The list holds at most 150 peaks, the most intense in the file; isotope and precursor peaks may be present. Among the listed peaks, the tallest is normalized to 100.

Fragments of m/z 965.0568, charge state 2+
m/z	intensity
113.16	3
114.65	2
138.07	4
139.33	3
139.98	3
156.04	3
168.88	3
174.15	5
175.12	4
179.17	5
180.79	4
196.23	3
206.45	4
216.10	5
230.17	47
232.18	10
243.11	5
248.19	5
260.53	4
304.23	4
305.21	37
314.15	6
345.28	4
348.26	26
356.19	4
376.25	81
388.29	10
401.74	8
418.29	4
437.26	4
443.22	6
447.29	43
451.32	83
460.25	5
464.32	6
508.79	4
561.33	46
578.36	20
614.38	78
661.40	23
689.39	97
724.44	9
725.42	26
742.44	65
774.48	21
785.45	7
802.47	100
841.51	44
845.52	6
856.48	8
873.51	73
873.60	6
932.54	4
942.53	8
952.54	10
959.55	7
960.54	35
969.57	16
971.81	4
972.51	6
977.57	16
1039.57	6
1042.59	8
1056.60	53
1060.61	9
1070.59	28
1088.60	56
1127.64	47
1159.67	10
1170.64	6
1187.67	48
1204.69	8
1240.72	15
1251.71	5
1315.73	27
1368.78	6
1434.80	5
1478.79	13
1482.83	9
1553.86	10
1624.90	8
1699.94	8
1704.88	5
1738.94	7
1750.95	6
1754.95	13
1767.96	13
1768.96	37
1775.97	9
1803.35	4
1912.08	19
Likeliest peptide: [TMTpro]-AANQLASQVQYK[TMTpro]
P(correct): 0.99
Error: +0.7 ppm | Protein match: Nebulin-related-anchoring protein (Nrap, Q80XB4) | Organism: Mus musculus | Neutral mass: 1928.099 Da | Residues whose order the peaks leave open: none
Ions assigned: int(SQ) 216.10, int(NQ) 243.11, cleaved tag 305.21, int(ANQ) 314.15, a1 348.26, int(NQL) 356.19, b1 376.25, b2 447.29, y1 451.32, b3 561.33, y2 614.38, a4 661.40, b4 689.39, y3-H2O 724.44, y3-NH3 725.42, y3 742.44, a5 774.48, b5-NH3 785.45, b5 802.47, y4 841.51, a6 845.52, b6-NH3 856.48, b6 873.51, a7 932.54, b7-H2O 942.53, y5-NH3 952.54, b7 960.54, y5 969.57, y6-NH3 1039.57, y6 1056.60, a8 1060.61, b8-H2O 1070.59, b8 1088.60, y7 1127.64, a9 1159.67, b9-NH3 1170.64, b9 1187.67, y8 1240.72, b10 1315.73, y9 1368.78, b11 1478.79, y10 1482.83, y11 1553.86

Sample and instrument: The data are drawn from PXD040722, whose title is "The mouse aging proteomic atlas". Source species: Mus musculus. Sample conditions: strain: C57BL/6J; genotype: wild type; mixed in run: ages 6, 15, 24 and 30 months. Proteolytic enzyme: trypsin. The instrument used was Orbitrap Fusion Lumos.